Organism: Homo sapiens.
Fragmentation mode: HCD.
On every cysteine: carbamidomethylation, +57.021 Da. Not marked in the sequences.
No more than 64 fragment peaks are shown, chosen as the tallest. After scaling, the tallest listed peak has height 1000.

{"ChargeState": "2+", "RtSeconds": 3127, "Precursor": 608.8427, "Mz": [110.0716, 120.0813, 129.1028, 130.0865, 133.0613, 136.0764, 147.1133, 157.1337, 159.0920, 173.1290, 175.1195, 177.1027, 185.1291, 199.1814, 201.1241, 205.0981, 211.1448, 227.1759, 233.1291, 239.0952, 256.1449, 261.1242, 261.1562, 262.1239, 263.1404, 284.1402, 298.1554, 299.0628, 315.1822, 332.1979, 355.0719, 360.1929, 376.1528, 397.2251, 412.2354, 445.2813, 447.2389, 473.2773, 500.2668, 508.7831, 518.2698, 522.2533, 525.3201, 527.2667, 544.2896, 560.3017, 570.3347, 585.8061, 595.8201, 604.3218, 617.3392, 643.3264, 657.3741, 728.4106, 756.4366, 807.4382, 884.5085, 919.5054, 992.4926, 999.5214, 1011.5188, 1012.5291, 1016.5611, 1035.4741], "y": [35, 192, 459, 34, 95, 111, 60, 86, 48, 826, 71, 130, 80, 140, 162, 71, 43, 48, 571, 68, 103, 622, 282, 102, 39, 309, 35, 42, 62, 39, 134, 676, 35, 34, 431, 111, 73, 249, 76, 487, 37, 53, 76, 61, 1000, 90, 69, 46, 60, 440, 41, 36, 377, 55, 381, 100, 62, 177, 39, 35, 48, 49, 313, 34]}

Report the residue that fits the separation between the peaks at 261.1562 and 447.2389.
Gap: 186.0827 | Match: tryptophan (W) | Residue mass: 186.0793

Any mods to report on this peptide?
No.

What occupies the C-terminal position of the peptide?
N = asparagine.

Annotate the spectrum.
133.0613 = y1, 136.0764 = Y immonium, 159.0920 = W immonium, 173.1290 = a2, 201.1241 = b2, 211.1448 = internal LP, 233.1291 = internal PY-CO, 256.1449 = internal PW-CO, 261.1242 = internal PY, 261.1562 = y2, 263.1404 = internal YV, 284.1402 = internal PW, 315.1822 = internal WK, 360.1929 = internal PYV, 397.2251 = internal LPW, 412.2354 = internal PWK, 447.2389 = y3, 473.2773 = internal LPYV, 500.2668 = y8-NH3 2+, 508.7831 = y8 2+, 525.3201 = internal LPWK, 527.2667 = y4-NH3, 544.2896 = y4, 570.3347 = internal PYVLP, 657.3741 = y5, 756.4366 = y6, 919.5054 = y7, 1016.5611 = y8

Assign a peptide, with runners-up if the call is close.
SLPYVLPWKN
Confidence: 0.99

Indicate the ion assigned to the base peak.
The ion observed at m/z 544.2896 is y4. It represents the last 4 residues (PWKN), charge 1+.

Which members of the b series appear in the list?
b2.

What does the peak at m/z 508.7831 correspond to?
m/z 508.7831 is identified as y8 2+, representing the last 8 residues (PYVLPWKN), charge 2+.